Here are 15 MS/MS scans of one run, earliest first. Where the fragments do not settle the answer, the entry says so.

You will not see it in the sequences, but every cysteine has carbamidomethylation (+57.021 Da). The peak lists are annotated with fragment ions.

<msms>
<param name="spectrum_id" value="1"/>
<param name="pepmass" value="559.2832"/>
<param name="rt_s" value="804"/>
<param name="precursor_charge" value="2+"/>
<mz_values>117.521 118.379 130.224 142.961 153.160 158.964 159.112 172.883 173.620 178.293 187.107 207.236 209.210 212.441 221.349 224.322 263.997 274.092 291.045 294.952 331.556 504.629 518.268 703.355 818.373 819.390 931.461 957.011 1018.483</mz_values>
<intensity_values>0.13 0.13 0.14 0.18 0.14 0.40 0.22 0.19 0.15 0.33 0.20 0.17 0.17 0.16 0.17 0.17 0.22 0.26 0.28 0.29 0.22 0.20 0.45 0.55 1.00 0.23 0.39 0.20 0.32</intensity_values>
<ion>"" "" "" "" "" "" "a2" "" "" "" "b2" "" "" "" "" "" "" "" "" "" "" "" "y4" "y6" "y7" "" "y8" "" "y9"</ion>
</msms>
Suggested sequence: VSLDGQSQQR
Estimated confidence: 0.99
Close rivals: none
Theoretical neutral mass: 1116.5523 Da
Precursor mass error: -0.4 ppm

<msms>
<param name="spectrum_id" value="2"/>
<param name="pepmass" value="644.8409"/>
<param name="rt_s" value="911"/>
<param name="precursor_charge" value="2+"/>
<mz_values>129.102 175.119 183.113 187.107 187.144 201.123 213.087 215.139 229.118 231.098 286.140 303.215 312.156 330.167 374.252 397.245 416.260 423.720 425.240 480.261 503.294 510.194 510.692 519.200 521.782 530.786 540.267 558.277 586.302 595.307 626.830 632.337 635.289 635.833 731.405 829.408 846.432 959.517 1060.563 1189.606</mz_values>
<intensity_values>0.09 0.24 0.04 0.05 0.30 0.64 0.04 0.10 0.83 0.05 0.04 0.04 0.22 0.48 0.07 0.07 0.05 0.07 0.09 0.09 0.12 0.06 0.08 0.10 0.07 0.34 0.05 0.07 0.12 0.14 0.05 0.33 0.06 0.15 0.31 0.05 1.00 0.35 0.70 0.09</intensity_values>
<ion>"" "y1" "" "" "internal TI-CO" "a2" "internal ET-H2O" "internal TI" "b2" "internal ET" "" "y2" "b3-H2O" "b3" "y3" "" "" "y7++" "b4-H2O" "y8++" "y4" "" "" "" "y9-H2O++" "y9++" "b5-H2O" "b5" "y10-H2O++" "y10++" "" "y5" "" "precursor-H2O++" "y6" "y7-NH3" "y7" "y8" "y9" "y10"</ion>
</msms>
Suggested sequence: VETIDVEEAKR
Estimated confidence: 0.99
Close rivals: none
Theoretical neutral mass: 1287.6670 Da
Precursor mass error: +0.2 ppm

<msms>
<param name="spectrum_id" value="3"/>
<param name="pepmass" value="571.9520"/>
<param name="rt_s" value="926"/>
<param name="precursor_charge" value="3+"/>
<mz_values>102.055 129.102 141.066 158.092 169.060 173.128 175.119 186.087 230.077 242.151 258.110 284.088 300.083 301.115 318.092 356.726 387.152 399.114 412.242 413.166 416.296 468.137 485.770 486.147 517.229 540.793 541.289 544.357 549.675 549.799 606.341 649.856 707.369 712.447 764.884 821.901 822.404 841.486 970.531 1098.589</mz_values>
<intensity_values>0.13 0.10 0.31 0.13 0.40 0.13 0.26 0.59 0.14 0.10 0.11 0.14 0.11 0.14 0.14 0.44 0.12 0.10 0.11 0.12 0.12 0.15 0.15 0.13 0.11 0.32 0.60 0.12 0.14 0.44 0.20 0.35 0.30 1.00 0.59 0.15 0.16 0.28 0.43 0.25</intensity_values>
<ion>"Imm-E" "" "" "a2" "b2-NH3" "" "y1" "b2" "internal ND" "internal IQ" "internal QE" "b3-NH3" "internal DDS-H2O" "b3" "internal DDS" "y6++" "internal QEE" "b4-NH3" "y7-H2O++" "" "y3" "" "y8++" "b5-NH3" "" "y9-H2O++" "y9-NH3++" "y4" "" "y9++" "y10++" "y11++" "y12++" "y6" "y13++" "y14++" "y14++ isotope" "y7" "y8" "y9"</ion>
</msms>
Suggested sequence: ANDDSIQEEPAQLKR
Estimated confidence: 0.99
Close rivals: none
Theoretical neutral mass: 1712.8329 Da
Precursor mass error: +0.7 ppm

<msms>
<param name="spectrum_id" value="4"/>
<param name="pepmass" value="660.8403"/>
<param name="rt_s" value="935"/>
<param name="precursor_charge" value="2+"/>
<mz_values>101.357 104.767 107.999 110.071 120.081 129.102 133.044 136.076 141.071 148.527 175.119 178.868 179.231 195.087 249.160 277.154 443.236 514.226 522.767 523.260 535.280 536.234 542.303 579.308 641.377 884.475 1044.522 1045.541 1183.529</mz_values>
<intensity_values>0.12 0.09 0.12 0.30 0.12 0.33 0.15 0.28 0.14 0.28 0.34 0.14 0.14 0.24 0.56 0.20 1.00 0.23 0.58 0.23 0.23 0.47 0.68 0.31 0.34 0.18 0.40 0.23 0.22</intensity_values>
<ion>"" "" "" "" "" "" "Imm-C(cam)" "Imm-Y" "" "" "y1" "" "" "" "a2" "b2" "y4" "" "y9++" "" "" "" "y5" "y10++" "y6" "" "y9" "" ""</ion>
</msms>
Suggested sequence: YLCDKVVPGNR
Estimated confidence: 0.99
Close rivals: none
Theoretical neutral mass: 1319.6656 Da
Precursor mass error: +0.3 ppm

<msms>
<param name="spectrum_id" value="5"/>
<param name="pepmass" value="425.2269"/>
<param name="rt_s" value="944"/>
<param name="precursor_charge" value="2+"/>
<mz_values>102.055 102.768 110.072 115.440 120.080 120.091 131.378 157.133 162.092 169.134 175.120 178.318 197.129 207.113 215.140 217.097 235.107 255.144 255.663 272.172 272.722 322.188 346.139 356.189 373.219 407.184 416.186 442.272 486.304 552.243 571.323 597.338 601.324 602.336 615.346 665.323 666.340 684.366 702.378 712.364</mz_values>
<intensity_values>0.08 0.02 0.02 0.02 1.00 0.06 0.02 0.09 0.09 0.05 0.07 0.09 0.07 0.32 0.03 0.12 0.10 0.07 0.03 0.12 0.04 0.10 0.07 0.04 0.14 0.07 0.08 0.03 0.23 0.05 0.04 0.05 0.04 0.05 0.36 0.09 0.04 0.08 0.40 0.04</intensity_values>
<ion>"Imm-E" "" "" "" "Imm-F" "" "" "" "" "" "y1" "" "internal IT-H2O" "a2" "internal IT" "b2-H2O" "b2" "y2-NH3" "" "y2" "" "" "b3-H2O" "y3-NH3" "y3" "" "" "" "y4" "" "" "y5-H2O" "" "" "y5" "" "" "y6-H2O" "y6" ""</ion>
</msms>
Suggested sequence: FSEITPR
Estimated confidence: 0.99
Close rivals: none
Theoretical neutral mass: 848.4392 Da
Precursor mass error: +0.0 ppm

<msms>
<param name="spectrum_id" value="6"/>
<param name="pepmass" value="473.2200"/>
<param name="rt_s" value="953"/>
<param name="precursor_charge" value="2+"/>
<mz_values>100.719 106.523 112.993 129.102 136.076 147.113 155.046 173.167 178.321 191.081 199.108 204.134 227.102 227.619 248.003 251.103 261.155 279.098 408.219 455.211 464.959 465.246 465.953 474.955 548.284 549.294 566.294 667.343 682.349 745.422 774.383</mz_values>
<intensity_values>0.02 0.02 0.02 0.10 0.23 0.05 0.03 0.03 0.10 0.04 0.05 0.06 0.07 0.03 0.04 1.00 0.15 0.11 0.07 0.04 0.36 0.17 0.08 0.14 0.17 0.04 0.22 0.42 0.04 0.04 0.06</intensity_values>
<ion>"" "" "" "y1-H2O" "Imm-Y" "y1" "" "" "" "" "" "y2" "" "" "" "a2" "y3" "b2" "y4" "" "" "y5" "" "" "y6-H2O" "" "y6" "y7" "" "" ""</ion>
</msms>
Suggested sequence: DYTTGFGGK
Estimated confidence: 0.99
Close rivals: none
Theoretical neutral mass: 944.4240 Da
Precursor mass error: +1.6 ppm

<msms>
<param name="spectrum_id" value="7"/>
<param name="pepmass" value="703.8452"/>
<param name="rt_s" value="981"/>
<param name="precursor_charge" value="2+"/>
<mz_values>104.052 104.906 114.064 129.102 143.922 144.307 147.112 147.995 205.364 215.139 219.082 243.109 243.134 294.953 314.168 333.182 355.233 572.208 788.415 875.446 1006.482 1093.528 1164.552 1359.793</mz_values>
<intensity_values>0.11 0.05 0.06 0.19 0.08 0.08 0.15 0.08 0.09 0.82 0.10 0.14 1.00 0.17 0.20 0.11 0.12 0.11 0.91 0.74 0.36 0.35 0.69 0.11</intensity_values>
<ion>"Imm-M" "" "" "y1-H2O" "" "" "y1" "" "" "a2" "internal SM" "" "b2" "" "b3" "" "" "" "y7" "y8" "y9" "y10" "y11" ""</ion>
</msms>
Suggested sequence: LEASMSPSQETVK
Estimated confidence: 0.99
Close rivals: none
Theoretical neutral mass: 1405.6759 Da
Precursor mass error: -0.0 ppm

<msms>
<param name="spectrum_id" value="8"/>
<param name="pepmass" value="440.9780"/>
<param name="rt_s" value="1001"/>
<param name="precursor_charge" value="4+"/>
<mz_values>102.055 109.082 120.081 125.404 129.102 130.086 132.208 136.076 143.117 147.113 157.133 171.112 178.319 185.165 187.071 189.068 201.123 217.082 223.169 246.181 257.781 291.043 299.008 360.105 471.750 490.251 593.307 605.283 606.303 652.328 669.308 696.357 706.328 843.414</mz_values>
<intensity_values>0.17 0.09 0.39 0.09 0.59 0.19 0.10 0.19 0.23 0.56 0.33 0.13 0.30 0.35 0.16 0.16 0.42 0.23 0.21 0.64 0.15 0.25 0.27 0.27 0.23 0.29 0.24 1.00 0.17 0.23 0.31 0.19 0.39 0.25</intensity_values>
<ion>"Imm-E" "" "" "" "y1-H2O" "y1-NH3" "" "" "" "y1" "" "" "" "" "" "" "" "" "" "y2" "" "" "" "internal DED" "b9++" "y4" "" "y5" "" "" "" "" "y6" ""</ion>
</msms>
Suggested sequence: KDDKVAVGELTDEDVK
Estimated confidence: 0.90
Close rivals: none
Theoretical neutral mass: 1759.8840 Da
Precursor mass error: -0.6 ppm

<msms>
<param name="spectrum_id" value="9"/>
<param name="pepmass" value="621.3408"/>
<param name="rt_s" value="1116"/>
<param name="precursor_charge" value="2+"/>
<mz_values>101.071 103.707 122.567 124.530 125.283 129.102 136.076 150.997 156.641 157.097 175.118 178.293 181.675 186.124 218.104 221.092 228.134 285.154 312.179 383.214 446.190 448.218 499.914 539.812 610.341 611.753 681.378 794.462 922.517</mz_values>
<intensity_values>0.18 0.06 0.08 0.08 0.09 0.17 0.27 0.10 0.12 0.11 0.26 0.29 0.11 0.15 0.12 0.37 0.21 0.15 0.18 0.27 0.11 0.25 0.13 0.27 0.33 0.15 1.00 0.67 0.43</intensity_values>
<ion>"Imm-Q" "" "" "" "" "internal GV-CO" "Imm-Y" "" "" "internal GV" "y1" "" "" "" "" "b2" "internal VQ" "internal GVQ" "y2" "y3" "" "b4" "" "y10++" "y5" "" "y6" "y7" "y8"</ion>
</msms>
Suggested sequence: YGVQLANIAHR
Estimated confidence: 0.99
Close rivals: none
Theoretical neutral mass: 1240.6677 Da
Precursor mass error: -0.5 ppm

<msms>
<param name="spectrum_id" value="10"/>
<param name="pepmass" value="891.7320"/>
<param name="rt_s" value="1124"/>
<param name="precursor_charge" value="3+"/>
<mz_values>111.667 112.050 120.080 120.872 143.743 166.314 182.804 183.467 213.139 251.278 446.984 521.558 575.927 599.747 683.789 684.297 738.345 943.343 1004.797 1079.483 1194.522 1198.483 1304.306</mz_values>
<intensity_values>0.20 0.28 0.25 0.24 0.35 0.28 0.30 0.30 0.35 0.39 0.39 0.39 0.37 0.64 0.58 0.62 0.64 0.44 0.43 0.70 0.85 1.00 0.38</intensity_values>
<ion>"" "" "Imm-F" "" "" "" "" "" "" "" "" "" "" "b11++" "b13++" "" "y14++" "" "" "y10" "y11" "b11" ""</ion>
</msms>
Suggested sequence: DAGEFAHHDFAPALDSGTSEEDRAK
Estimated confidence: 0.60
Close rivals: something else 0.40

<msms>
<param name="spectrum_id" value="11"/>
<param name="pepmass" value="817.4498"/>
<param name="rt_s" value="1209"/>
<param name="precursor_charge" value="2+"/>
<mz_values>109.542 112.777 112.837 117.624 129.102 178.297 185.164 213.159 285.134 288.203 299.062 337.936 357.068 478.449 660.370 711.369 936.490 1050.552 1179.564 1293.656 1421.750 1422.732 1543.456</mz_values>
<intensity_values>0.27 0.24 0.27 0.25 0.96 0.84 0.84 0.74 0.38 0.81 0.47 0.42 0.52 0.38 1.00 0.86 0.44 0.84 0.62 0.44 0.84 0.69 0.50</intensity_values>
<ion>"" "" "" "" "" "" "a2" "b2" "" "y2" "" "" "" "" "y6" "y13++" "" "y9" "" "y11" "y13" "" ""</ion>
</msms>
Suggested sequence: VLAGDKNYITAAELR
Estimated confidence: 0.90
Close rivals: none
Theoretical neutral mass: 1632.8835 Da
Precursor mass error: +0.9 ppm

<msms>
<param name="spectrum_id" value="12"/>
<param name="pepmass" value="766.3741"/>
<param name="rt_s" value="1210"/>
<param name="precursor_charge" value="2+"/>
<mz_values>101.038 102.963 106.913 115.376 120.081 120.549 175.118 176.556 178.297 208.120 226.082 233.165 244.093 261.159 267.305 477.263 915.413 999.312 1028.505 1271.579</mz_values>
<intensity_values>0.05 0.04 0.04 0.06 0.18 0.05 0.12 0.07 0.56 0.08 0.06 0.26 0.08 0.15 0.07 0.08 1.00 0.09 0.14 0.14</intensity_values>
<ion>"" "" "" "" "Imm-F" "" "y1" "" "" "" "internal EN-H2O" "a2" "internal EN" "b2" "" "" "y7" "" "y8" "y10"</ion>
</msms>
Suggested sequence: FLENLPEEEQQR
Estimated confidence: 0.90
Close rivals: none
Theoretical neutral mass: 1530.7314 Da
Precursor mass error: +1.4 ppm

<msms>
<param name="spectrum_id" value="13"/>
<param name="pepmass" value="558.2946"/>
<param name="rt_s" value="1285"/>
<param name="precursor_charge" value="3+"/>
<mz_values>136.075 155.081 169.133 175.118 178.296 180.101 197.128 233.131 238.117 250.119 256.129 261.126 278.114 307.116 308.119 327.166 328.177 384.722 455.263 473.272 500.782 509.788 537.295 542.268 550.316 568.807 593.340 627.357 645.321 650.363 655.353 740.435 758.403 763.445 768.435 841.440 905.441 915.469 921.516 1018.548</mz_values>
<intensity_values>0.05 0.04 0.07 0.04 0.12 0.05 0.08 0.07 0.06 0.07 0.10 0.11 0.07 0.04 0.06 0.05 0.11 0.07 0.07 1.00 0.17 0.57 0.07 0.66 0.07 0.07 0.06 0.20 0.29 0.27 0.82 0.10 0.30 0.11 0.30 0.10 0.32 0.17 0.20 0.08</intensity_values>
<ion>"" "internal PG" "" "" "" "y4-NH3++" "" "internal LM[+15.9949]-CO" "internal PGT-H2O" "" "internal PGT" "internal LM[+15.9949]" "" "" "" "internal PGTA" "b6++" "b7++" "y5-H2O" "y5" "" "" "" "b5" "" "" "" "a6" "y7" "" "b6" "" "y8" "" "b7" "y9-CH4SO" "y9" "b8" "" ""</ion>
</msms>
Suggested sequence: RGDVNLLM[+15.9949]LGDPGTAK
Estimated confidence: 0.90
Close rivals: none
Theoretical neutral mass: 1671.8614 Da
Precursor mass error: +0.3 ppm

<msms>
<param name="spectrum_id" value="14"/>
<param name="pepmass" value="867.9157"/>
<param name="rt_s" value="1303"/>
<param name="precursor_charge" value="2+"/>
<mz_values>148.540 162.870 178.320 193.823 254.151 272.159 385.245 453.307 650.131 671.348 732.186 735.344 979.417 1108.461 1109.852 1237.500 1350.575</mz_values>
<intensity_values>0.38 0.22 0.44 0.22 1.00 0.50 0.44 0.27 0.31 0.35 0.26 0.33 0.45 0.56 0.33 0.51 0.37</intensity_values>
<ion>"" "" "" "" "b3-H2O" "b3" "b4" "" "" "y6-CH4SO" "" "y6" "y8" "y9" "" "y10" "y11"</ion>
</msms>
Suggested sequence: ASLLLEEEDGEM[+15.9949]INR
Estimated confidence: 0.90
Close rivals: none
Theoretical neutral mass: 1733.8142 Da
Precursor mass error: +1.5 ppm

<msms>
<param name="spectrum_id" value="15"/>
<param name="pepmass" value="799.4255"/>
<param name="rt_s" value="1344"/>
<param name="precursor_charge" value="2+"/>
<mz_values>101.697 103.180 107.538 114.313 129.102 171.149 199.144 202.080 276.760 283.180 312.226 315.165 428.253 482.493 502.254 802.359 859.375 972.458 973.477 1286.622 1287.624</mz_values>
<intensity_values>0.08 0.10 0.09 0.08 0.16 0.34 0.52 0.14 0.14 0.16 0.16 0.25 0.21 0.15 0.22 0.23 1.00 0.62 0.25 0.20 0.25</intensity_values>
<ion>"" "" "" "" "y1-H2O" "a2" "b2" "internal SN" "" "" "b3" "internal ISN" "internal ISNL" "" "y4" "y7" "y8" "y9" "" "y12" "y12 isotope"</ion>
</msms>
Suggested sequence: VVISNLIGGENPEEK
Estimated confidence: 0.90
Close rivals: none
Theoretical neutral mass: 1596.8359 Da
Precursor mass error: +0.3 ppm
Protein match: MGC83495 protein (vwa5a.2.L, Q6IND5)
Organism: Xenopus laevis

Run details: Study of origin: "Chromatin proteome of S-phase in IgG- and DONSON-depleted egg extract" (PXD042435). Biological source: Xenopus laevis. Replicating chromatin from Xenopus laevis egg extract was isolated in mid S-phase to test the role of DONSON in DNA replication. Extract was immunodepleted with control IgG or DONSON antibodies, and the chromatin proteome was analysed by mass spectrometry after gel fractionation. Digestion was done with trypsin. Instrument used: Orbitrap Fusion Lumos.